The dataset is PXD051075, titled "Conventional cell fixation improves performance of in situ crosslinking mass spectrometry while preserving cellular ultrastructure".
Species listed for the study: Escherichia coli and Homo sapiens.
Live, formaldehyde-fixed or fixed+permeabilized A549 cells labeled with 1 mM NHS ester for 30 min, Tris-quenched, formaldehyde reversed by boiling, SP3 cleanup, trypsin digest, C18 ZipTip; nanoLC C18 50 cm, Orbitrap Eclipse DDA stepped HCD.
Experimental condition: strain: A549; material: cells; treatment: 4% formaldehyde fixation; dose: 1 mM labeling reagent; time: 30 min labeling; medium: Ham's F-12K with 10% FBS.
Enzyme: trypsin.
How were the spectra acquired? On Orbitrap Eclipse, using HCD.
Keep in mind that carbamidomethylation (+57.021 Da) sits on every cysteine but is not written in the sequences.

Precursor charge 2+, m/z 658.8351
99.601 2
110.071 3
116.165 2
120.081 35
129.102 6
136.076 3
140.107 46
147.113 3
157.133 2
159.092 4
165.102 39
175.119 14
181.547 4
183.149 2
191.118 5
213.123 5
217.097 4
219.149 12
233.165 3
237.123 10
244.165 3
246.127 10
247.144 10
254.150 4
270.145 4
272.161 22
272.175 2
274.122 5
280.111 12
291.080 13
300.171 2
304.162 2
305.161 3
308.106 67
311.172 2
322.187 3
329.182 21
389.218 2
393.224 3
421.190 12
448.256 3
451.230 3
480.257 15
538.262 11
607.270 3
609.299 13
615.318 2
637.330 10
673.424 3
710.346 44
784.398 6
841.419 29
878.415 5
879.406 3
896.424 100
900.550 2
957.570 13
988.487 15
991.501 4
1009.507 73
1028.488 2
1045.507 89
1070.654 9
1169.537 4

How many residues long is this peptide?
Peptide length = 11 residues.

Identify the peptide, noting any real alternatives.
SK(+56.03)GFGFVSFER - 0.90

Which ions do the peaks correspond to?
F immonium (120.081) | y1 (175.119) | a2 (244.165) | b2-18 (254.150) | b2 (272.161) | y2 (304.162) | b3-18 (311.172) | b3 (329.182) | internal K(+56.03)GF (389.218) | y3 (451.230) | y4 (538.262) | y10^2 (615.318) | y5 (637.330) | y6 (784.398) | y7 (841.419) | y8 (988.487) | y9-17 (1028.488) | y9 (1045.507)

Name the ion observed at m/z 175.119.
Peak at m/z 175.119, assigned y1: the last residue (R), charge 1+.

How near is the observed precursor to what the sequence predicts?
The calculated m/z is 658.8353, so the error is -0.3 ppm.